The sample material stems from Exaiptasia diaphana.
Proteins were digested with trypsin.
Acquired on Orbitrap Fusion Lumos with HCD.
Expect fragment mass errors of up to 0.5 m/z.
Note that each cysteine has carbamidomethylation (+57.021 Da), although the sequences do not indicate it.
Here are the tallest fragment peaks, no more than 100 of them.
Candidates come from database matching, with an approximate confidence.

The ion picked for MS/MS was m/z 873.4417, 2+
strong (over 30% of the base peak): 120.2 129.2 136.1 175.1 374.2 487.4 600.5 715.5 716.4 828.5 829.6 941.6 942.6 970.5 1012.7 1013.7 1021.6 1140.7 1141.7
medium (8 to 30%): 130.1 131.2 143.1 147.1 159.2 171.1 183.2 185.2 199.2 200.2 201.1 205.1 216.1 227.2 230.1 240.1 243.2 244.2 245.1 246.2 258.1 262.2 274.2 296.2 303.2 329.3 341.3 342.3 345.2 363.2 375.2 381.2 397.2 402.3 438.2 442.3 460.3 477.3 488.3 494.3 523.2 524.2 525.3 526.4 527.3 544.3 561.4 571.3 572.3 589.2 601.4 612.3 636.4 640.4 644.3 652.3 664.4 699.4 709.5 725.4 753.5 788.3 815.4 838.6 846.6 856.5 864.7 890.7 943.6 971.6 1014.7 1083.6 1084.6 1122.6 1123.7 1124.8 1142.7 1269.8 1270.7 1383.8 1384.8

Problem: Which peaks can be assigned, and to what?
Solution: y1 = 175.1 | y2 = 303.2 | y3 = 374.2 | y4 = 487.4 | y5 = 600.5 | y6 = 715.5 | y7 = 828.5 | y8 = 941.6 | y9 = 1012.7 | y10 = 1140.7 | y11 = 1269.8 | y12 = 1383.8 | b2 = 205.1 | b3 = 262.2 | b4 = 363.2 | b5 = 477.3 | y10-NH3 = 1123.7 | b3-H2O = 244.2 | b4-H2O = 345.2 | b6-NH3 = 589.2 | b8-NH3 = 788.3 | precursor-H2O++ = 864.7 | y4 isotope = 488.3 | y5 isotope = 601.4 | y7 isotope = 829.6 | y8 isotope = 942.6 | y9 isotope = 1013.7 | y10-NH3 isotope = 1124.8 | y10 isotope = 1141.7 | y11 isotope = 1270.7 | y12 isotope = 1384.8

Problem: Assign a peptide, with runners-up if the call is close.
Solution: GM[Oxidation]GTNEQALIDIIAQR
Confidence: 99%

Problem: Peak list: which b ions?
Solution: b2, b3, b4 and b5.

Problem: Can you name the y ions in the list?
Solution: y1, y2, y3, y4, y5, y6, y7, y8, y9, y10, y11 and y12.

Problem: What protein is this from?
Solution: Annexin (A0A913XIL6), residues 247 to 262.